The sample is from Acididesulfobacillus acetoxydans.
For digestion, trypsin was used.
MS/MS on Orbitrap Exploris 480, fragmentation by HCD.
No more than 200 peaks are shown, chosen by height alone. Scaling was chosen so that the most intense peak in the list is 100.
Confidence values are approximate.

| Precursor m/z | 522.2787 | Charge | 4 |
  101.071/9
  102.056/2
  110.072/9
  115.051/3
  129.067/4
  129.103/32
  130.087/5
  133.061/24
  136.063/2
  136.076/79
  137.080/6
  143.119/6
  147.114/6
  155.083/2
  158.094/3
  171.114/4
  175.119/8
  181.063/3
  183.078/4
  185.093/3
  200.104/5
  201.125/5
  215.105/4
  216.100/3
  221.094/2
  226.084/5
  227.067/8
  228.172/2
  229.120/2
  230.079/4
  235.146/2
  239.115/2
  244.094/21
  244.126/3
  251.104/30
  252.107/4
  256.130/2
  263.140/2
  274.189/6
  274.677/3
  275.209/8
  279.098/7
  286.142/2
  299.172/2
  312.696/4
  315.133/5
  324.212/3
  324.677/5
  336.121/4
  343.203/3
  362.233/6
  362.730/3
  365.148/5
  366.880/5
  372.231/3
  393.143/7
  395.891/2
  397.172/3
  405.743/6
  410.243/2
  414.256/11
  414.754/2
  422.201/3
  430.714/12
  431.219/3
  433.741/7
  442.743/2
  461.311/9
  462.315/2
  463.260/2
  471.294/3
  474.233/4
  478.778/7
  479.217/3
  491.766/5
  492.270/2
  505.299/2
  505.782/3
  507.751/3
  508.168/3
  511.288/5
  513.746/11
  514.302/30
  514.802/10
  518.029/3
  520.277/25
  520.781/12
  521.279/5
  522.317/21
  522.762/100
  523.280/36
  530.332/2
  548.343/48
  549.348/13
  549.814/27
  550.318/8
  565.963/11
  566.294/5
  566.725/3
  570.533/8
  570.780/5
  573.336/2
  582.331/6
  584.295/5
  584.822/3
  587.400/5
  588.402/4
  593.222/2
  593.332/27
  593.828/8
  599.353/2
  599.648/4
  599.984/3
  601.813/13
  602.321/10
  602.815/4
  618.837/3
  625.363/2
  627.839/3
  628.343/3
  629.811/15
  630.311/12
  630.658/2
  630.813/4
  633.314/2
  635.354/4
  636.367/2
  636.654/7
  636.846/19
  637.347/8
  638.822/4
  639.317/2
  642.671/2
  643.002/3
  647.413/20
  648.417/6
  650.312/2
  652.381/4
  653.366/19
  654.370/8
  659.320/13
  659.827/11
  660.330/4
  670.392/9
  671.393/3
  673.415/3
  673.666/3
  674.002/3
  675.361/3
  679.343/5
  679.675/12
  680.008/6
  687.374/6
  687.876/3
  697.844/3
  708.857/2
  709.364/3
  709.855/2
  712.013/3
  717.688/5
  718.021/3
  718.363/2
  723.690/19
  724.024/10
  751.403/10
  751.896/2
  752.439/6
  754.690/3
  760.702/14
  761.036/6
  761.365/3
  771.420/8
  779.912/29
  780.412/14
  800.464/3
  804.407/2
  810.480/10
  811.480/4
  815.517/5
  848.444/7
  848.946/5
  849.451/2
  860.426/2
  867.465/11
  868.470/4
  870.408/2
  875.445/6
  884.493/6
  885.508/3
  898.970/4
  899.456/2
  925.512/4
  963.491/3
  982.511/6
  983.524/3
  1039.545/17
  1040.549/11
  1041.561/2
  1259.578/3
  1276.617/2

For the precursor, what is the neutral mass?
By the relation M = (m/z − 1.00728) × 4, M is 2085.086 Da.

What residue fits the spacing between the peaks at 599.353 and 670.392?
Difference 71.039, in line with alanine (A) (residue mass 71.037).

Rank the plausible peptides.
QGIKTAAVDYGGDYVSSVKK, very high

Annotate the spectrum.
a1+ (101.071), y1-H2O+ (129.103), y1-NH3+ (130.087), Imm-Y (136.076), Imm-Y isotope (137.080), y1+ (147.114), a2+ (158.094), int GGD (230.079), y5++ (274.677), y2+ (275.209), int AVD (286.142), b3+ (299.172), y6++ (324.212), int DYG (336.121), int DYGG (393.143), y7++ (405.743), b4-NH3+ (410.243), b9-H2O++ (433.741), b9++ (442.743), y4+ (461.311), y4+ isotope (462.315), y8++ (463.260), y9++ (491.766), y9++ isotope (492.270), b5-NH3+ (511.288), p-NH3++++ (518.029), y10++ (520.277), y10++ isotope (520.781), y10++ 2nd isotope (521.279), y5-H2O+ (530.332), y5+ (548.343), y5+ isotope (549.348), b6-NH3+ (582.331), b6+ (599.353), y11++ (601.813), b13-H2O++ (629.811), b13-H2O++ isotope (630.311), b13-H2O++ 2nd isotope (630.813), b13++ (638.822), y6+ (647.413), y6+ isotope (648.417), y12-H2O++ (650.312), b7-H2O+ (652.381), b7-NH3+ (653.366), b7-NH3+ isotope (654.370), y12++ (659.320), y12++ isotope (659.827), y12++ 2nd isotope (660.330), b7+ (670.392), b7+ isotope (671.393), y13++ (708.857), y13++ isotope (709.364), b8-NH3+ (752.439), y15++ (779.912), y15++ isotope (780.412), b16-H2O++ (804.407), y7+ (810.480), y7+ isotope (811.480), b9-NH3+ (867.465), b9-NH3+ isotope (868.470), b9+ (884.493), y8+ (925.512), y9+ (982.511), y10+ (1039.545), y10+ isotope (1040.549), y10+ 2nd isotope (1041.561), b13-NH3+ (1259.578), b13+ (1276.617)